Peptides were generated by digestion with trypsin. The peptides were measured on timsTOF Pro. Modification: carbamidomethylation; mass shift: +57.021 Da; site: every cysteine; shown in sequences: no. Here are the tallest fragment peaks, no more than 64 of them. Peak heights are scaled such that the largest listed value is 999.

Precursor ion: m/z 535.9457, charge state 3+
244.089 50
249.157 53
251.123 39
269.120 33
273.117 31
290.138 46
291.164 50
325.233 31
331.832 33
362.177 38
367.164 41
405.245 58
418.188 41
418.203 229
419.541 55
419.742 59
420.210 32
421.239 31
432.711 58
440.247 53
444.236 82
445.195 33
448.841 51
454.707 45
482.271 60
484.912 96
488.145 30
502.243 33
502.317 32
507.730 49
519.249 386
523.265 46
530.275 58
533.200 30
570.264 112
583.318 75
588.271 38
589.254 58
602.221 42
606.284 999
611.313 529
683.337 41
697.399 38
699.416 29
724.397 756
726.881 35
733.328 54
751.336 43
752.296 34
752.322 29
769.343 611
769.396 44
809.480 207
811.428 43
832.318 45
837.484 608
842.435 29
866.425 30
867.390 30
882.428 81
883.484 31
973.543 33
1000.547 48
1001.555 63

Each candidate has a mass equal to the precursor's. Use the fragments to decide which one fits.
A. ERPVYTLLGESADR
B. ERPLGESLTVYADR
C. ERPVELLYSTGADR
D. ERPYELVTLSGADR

C

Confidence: secure
Fragment matches:
  418.203 y4
  519.249 y5
  606.284 y6
  769.343 y7
  882.428 y8
  482.271 b4
  611.313 b5
  724.397 b6
  837.484 b7
  1000.547 b8
  273.117 y2-NH3
  251.123 y5-H2O++
  588.271 y6-H2O
  589.254 y6-NH3
  751.336 y7-H2O
  752.322 y7-NH3
  432.711 y8-H2O++
  269.120 b2-NH3
  583.318 a5
  809.480 a7
  530.275 precursor-NH3+++